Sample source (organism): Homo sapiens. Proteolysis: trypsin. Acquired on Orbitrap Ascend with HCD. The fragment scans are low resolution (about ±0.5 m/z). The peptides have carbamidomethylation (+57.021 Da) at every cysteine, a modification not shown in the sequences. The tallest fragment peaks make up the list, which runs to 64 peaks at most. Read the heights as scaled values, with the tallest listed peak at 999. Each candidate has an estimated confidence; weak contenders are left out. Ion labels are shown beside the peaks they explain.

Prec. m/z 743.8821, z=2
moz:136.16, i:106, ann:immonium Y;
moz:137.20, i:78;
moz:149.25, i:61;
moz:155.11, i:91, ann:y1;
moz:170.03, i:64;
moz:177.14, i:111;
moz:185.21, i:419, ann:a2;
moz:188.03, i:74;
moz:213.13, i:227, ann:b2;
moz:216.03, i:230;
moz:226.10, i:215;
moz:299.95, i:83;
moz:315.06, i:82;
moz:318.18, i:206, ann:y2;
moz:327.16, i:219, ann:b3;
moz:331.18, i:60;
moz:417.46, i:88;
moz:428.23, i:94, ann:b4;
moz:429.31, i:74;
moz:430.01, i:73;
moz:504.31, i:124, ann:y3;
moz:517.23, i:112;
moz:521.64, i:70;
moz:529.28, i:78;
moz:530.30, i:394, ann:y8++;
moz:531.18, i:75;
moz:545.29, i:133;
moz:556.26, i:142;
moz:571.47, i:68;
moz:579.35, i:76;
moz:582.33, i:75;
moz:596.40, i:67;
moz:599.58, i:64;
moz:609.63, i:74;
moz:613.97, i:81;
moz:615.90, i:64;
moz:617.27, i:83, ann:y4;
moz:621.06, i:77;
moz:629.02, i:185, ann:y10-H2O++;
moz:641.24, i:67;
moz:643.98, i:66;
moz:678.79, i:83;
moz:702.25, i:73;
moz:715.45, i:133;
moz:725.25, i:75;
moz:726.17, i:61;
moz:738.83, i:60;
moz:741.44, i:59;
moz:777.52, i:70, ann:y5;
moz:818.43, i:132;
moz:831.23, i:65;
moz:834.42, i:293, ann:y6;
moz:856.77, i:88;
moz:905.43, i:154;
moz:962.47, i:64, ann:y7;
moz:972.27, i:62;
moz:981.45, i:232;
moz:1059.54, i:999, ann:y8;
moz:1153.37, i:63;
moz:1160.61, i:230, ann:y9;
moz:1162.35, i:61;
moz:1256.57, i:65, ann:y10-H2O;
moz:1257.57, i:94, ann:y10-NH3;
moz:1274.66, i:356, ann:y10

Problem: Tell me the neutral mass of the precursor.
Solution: 1485.750 Da, which is the difference m/z − 1.00728 multiplied by 2.

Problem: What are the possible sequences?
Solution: IVNTPQGCLWYK[Label:13C(6)15N(2)]
Confidence: 99%

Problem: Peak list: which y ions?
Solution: y1, y2, y3, y4, y5, y6, y7, y8, y9 and y10.

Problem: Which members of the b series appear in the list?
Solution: b2, b3 and b4.